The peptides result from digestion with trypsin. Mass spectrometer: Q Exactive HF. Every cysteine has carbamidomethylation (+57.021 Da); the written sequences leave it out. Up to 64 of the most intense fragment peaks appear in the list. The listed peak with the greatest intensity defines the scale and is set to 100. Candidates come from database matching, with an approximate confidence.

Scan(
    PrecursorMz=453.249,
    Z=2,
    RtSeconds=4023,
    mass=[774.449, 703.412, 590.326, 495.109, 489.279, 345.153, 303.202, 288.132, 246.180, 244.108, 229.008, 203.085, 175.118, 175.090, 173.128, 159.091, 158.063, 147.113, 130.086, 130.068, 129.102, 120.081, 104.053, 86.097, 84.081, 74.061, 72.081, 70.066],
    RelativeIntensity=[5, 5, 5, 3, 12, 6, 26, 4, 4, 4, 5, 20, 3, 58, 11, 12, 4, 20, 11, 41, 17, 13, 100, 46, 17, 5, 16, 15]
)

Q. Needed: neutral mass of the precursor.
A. The value is 904.483 Da, the product of (m/z − 1.00728) and 2.

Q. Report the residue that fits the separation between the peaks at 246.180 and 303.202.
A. A gap of 57.022 fits glycine (G), residue mass 57.021.

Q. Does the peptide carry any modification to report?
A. None to report.

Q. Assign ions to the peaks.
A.
- y1, 147.11
- y2, 246.18
- y3, 303.20
- y4, 489.28
- y5, 590.33
- y6, 703.41
- y7, 774.45
- b2, 203.09
- y1-H2O, 129.10
- y1-NH3, 130.09
- a2, 175.09
- int. WG, 244.11
- int. TW, 288.13
- int. TWG, 345.15
- immonium V, 72.08
- immonium T, 74.06
- immonium K-NH3, 84.08
- immonium L/I, 86.10
- immonium M, 104.05
- immonium W, 159.09

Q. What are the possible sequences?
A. MALTWGVK
Probability correct: 0.99